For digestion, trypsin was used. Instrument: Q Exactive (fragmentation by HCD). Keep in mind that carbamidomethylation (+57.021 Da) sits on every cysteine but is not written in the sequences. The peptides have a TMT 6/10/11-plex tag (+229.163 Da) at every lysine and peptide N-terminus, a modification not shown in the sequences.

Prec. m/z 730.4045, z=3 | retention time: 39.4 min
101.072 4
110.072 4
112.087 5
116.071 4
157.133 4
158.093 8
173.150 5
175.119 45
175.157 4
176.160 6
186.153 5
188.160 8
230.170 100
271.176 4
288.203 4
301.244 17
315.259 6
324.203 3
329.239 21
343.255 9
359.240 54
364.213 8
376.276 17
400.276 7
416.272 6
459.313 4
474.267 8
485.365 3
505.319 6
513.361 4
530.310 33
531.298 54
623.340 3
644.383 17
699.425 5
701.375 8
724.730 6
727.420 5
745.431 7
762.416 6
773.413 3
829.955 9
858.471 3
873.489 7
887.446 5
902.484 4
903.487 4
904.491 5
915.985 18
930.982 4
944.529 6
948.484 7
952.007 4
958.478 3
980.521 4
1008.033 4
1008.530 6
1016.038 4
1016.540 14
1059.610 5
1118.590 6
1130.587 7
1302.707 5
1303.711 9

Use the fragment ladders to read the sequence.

The precursor ion (m/z 730.4045, charge 3+) has a neutral mass of 2188.192 Da.

y ions read from the C-terminal end; the starting point is water plus a proton (19.018):
y1 175.119: +156.101 = R
y2 288.203: +113.084 = L/I
y3 359.240: +71.037 = A
y4 474.267: +115.027 = D
y(n) 1059.610: +585.343 = unidentified residues
Gap between the last y ion and the whole peptide (MH+): 1129.59 = unidentified residues

The b-ion series, read from the N-terminus, with a start of 1.007 (one proton):
b1 329.239: +328.232 = V with the terminal +229.16
b2 416.272: +87.033 = S
b3 531.298: +115.026 = D
b4 644.383: +113.085 = L/I
b5 745.431: +101.048 = T
b6 873.489: +128.058 = Q
b7 944.529: +71.040 = A
b9 1130.587: +186.058 = tentatively A + D, or E + G, order unknown

Partial sequence: VSDLTQA<gap 186.058><gap 585.343>DALR. L is written for L/I.

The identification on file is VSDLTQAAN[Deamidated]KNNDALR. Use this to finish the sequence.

186.058 = AN[Deamidated] (calculated 186.064)
585.343 = K[TMT6plex]NN (calculated 585.344)
The peptide's calculated mass is 2188.185 Da.

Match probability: 98%
Assigned peaks: 101.07 imm. Q, 112.09 imm. R-NH3, 158.09 y1-NH3, 175.12 y1, 230.17 tag ion, 271.18 y2-NH3, 288.20 y2, 301.24 a1, 329.24 b1, 359.24 y3, 416.27 b2, 474.27 y4, 530.31 y7²⁺, 531.30 b3, 623.34 y9²⁺, 644.38 b4, 701.38 int(N[Deamidated]KNN), 724.73 precursor-NH3³⁺, 727.42 b5-H2O, 745.43 b5, 773.41 y12²⁺, 829.96 y13²⁺, 858.47 b12²⁺, 873.49 b6, 915.99 b13²⁺, 930.98 y15²⁺, 944.53 b7, 1059.61 y7, 1130.59 b9